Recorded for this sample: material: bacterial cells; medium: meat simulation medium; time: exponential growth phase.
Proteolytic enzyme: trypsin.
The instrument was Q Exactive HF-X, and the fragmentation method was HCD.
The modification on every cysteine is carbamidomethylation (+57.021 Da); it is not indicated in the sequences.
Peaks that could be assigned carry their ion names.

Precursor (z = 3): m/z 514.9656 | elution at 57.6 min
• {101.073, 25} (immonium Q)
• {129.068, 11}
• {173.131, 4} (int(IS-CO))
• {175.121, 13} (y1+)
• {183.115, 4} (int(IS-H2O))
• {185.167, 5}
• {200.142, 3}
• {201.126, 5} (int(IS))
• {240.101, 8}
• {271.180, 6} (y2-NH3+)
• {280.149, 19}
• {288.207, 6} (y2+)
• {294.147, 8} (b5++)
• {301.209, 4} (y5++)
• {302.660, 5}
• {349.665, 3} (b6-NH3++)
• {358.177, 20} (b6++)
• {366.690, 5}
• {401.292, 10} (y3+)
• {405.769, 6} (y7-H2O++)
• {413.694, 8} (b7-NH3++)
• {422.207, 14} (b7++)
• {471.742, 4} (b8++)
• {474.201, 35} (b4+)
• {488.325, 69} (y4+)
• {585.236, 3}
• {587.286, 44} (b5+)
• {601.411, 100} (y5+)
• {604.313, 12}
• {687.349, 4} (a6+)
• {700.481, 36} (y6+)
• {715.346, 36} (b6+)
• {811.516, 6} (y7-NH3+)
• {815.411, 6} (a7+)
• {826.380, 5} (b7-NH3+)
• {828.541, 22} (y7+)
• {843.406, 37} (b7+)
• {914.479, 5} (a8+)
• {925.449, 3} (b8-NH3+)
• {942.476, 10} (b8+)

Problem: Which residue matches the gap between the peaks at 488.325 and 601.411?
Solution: Delta = 113.086; match: leucine or isoleucine (L/I) (residue mass 113.084).

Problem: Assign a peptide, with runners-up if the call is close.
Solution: SRDDLQQVISLLR
Confidence: 99%
Alternatives: -

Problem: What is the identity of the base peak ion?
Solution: The signal at m/z 601.411 is annotated y5+: the last 5 residues (ISLLR), charge 1+.

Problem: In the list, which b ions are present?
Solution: b4, b5, b6, b7 and b8.